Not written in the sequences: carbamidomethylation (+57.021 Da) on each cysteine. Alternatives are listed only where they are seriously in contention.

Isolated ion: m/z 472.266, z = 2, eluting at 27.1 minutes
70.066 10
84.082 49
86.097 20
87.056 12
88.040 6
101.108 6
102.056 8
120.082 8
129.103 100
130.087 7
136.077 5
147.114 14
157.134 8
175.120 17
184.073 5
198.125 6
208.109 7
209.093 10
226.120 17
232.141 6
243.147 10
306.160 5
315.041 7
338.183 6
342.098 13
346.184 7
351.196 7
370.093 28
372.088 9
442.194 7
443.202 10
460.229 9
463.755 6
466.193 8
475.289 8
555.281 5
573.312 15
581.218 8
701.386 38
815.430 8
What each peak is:
70.07,imm(P)
84.08,imm(K-NH3)
86.10,imm(L/I)
87.06,imm(N)
101.11,a1
102.06,imm(E)
129.10,y1-H2O
130.09,y1-NH3
147.11,y1
226.12,b2-NH3
243.15,b2
351.20,y6++
442.19,int(NPET)
463.76,precursor-NH3++
475.29,y4
555.28,int(PETNL)
701.39,y6
815.43,y7
Peptide: KNPETNLK, probability 98%
Modified residues: none | Monoisotopic mass: 942.5134 Da | Explained intensity: 62% | Cleavages seen: 4 of 7 | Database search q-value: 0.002 | Protein match: Glyceraldehyde-3-phosphate dehydrogenase (GAP, D7FSU9) | Species: Ectocarpus siliculosus | Termini: one end was not made by the enzyme | Residues the ladder does not order: P3-E4, T5-L7

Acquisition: In terms of species, the sample is from Ectocarpus siliculosus. Experimental condition: strain: Ec32; material: histones from isolated nuclei; extract: acid-extracted histones, SDS-PAGE gel band, protease digest. Proteins were subjected to digestion with trypsin. Instrument: Q Exactive HF-X; fragmentation: HCD.